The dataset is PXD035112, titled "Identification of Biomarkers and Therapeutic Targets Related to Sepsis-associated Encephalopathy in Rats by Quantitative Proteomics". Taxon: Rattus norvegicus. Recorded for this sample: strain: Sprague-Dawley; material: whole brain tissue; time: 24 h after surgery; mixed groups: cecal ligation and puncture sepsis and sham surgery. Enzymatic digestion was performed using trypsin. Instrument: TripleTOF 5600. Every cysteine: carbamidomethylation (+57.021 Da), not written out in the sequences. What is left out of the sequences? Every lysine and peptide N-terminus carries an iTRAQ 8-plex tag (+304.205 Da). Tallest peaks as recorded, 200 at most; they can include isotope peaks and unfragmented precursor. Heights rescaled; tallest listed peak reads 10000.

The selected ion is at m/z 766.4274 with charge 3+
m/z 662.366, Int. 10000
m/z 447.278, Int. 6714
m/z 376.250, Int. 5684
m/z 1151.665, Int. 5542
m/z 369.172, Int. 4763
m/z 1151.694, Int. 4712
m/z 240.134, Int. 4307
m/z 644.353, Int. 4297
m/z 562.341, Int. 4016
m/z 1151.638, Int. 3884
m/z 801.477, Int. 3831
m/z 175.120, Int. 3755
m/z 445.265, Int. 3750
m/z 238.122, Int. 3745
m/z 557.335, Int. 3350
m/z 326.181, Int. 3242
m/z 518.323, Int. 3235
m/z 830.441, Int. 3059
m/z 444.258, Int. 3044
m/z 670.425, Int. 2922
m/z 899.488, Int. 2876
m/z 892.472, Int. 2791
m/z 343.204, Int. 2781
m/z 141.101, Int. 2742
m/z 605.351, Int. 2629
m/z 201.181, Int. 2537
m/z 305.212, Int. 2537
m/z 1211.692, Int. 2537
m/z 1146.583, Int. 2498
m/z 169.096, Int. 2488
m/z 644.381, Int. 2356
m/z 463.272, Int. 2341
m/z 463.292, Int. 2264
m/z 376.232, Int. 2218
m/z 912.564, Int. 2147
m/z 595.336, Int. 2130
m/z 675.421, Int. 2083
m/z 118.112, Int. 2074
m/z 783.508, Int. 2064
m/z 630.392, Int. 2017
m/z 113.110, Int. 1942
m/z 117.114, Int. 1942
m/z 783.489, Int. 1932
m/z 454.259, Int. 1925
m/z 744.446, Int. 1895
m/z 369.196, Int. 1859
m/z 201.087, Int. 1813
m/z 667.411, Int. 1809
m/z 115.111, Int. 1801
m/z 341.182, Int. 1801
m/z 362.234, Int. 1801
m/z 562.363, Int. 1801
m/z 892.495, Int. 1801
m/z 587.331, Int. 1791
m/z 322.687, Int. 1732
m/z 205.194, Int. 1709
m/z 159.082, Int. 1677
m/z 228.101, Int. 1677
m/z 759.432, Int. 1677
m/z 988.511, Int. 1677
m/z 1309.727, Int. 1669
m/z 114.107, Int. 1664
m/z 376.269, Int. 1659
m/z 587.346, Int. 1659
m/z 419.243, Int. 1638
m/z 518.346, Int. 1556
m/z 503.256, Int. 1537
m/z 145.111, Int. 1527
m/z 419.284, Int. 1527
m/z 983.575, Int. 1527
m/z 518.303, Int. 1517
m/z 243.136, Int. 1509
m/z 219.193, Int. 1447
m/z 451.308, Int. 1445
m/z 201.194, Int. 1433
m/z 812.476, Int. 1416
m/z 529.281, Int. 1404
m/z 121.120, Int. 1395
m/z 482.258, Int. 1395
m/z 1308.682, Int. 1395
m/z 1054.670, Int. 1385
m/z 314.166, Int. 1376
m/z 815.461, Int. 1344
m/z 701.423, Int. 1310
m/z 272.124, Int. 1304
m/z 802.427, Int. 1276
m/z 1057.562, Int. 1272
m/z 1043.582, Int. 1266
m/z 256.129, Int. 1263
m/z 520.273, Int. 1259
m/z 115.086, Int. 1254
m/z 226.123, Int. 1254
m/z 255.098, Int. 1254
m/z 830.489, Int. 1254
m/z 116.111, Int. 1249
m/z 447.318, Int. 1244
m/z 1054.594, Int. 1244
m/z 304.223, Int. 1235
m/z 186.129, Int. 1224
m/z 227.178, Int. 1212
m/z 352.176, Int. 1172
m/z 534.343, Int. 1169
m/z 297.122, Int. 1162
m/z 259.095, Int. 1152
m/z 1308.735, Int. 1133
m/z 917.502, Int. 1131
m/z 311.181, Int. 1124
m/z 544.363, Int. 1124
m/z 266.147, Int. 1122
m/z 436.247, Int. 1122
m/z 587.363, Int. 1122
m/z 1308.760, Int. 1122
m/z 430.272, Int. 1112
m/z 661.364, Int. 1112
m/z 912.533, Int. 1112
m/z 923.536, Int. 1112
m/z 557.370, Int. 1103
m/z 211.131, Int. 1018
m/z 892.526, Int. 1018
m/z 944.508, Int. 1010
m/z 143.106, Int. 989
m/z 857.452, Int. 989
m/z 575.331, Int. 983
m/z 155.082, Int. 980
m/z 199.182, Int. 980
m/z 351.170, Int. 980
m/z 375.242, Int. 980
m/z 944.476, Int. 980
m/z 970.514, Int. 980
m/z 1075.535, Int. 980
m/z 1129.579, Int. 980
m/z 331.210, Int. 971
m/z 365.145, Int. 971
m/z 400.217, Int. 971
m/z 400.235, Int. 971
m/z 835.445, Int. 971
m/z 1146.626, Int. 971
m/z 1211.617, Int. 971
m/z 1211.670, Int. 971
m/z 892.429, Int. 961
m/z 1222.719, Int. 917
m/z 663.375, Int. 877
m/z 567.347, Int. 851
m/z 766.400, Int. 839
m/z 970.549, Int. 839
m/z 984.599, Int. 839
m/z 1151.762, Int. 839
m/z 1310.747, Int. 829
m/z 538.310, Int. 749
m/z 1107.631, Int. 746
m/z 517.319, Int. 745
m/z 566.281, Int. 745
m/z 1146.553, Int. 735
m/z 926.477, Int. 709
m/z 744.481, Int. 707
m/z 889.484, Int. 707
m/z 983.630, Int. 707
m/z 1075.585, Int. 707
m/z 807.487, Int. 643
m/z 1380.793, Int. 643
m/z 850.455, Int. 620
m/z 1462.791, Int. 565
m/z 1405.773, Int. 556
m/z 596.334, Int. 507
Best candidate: AAASGPASASAPAAEILLTPAR, probability 0.99
Modified residues: only the fixed ones; Calculated mass: 2296.2694 Da; Precursor error: -3.9 ppm; Matched intensity: 38%; Bonds covered: 18 of 21; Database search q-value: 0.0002; Source protein: Integral membrane protein 2C (Itm2c, Q5PQL7); Residues: 21-42; Taxon: Rattus norvegicus; Precursor neutral mass: 2296.260 Da
Annotation: 113.110 reporter ion, 114.107 reporter ion, 115.111 reporter ion, 116.111 reporter ion, 117.114 reporter ion, 118.112 reporter ion, 121.120 reporter ion, 175.120 y1, 240.134 internal-APA, 256.129 internal-PAS, 272.124 internal-AAE, 305.212 whole tag, 326.181 y3-NH3, 343.204 y3, 369.172 internal-PAAE, 376.250 b1, 419.284 a2, 444.258 y4, 447.278 b2, 482.258 internal-PAAEI, 518.323 b3, 557.335 y5, 587.346 b4-H2O, 605.351 b4, 644.353 b5-H2O, 662.366 b5, 663.375 b5 13C, 670.425 y6, 759.432 b6, 783.508 y7, 899.488 b8-H2O, 912.564 y8, 917.502 b8, 970.514 b9-H2O, 983.575 y9, 1057.562 b10-H2O, 1146.583 b11, 1151.665 y11, 1222.719 y12, 1309.727 y13, 1380.793 y14
Probable co-eluting peptide: GTVLCGPPPAVENASLVGVR/3 at m/z 766.43, with 331.210 y3, 430.272 y4, 630.392 y6, 701.423 y7, 944.508 y9, 1043.582 y10, 1211.670 y12, 1405.773 y14, 1462.791 y15